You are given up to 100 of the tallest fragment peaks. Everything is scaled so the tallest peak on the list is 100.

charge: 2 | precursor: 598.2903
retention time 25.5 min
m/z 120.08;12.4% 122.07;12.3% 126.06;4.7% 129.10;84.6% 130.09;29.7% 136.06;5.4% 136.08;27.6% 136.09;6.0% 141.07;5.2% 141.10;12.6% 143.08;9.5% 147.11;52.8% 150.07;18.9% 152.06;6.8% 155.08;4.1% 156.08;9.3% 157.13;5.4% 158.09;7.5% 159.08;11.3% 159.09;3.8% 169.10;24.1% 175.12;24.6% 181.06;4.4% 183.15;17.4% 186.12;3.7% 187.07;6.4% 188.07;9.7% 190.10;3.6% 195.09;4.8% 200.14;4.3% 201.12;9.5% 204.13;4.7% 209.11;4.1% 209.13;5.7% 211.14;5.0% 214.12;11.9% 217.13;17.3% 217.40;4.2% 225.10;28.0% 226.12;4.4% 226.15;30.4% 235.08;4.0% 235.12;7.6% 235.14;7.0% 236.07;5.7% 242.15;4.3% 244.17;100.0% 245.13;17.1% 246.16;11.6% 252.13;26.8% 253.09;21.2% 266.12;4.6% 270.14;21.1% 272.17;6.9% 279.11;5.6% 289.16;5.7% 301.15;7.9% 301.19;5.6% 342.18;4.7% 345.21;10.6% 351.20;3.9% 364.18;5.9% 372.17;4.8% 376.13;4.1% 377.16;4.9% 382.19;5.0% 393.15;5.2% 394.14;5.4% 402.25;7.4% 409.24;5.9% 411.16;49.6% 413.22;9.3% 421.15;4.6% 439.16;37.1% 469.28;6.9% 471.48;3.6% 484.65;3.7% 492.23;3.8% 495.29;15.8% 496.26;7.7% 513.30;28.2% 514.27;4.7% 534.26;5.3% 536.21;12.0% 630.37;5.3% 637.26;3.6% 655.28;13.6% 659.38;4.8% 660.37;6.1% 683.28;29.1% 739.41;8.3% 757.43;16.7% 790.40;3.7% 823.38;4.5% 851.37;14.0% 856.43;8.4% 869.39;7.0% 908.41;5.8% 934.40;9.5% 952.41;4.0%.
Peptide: GEDHPFPATPK (0.99)
Mods: none
Theoretical neutral mass: 1194.5669 Da
Mass error: -0.7 ppm
Explained intensity: 54%
Protein match: Oxidoreductase, cytochrome b subunit (PMI0066, B4EU03)
Location: 167-177
Species: Proteus mirabilis
Precursor neutral mass: 1194.566 Da
Order taken from the database: G1-E2, D3-H4, P7-A8
Ions assigned:
mz,ion
120.08,immonium F
129.10,y1-18
130.09,y1-17
147.11,y1
159.08,a2
187.07,b2
226.15,y2-18
244.17,y2
252.13,internal PAT-18
270.14,internal PAT
342.18,internal PFP
345.21,y3
382.19,internal HPF
411.16,a4
413.22,internal PFPA
421.15,b4-18
439.16,b4
495.29,y5-18
496.26,y9-18^2
513.30,y5
536.21,b5
655.28,a6
660.37,y6
683.28,b6
739.41,y7-18
757.43,y7
851.37,b8
934.40,b9-18
952.41,b9

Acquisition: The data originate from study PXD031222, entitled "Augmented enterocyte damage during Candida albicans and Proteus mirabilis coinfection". Species in the dataset: Candida albicans and Proteus mirabilis HI4320. Sample conditions: strain: HI4320; medium: KBM cell culture medium; treatment: none (unconditioned medium); time: 5 h. Protease for the digest: trypsin. Measured on Q Exactive HF.